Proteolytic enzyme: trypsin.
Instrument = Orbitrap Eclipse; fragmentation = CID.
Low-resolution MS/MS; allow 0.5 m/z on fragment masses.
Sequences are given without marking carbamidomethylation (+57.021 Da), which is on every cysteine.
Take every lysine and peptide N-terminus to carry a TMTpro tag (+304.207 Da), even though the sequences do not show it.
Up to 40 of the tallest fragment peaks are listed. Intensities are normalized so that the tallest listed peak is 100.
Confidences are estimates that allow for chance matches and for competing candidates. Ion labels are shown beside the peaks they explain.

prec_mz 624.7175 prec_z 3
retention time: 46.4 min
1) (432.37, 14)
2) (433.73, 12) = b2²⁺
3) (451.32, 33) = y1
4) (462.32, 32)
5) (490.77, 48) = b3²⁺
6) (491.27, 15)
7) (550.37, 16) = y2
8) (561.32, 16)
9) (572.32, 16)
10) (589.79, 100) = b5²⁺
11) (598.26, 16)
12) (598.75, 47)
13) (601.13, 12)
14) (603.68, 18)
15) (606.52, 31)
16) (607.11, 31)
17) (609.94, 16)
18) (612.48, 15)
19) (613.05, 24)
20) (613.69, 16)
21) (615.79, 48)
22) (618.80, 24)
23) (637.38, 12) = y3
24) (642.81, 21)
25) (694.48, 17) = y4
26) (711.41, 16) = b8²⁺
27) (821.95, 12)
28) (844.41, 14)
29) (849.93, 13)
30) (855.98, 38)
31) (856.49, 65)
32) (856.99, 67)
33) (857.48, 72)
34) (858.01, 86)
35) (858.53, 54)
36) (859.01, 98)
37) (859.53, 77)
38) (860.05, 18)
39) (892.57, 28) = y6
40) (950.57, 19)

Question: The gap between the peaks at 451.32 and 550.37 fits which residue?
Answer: Delta = 99.05; match: valine (V) (residue mass 99.07).

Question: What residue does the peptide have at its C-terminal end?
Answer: Lysine, symbol K.

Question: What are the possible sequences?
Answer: KENPTGSVK (confidence 99%)